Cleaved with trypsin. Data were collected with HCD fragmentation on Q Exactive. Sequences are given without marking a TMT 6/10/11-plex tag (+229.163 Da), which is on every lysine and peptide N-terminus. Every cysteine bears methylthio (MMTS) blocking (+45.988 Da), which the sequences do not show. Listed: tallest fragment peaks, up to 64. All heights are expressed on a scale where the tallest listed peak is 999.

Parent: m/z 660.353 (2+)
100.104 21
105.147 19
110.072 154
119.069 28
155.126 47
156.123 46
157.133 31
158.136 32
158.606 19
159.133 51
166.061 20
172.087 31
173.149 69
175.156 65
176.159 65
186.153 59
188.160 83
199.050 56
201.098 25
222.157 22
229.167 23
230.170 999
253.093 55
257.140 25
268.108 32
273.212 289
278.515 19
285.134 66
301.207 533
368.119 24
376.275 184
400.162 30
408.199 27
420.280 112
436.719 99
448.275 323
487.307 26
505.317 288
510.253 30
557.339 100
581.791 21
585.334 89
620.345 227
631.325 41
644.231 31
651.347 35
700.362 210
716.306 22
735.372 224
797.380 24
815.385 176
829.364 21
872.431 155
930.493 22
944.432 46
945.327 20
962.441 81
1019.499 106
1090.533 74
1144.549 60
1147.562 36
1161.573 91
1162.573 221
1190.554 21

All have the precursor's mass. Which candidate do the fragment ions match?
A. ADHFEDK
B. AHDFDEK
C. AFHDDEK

C
The b and y ions that match come to 7 for A, 10 for B and 15 for C.

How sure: 0.99
Peak assignments:
110.072 imm. H
230.170 tag ion
253.093 int HD
257.140 int FH-CO
273.212 a1
285.134 int FH
301.207 b1
368.119 int HDD
376.275 y1
400.162 int FHD
408.199 b5++
420.280 a2
436.719 y5++
448.275 b2
487.307 y2-H2O
505.317 y2
510.253 y6++
557.339 a3
585.334 b3
620.345 y3
651.347 precursor-H2O++
700.362 b4
735.372 y4
797.380 b5-H2O
815.385 b5
872.431 y5
944.432 b6
1019.499 y6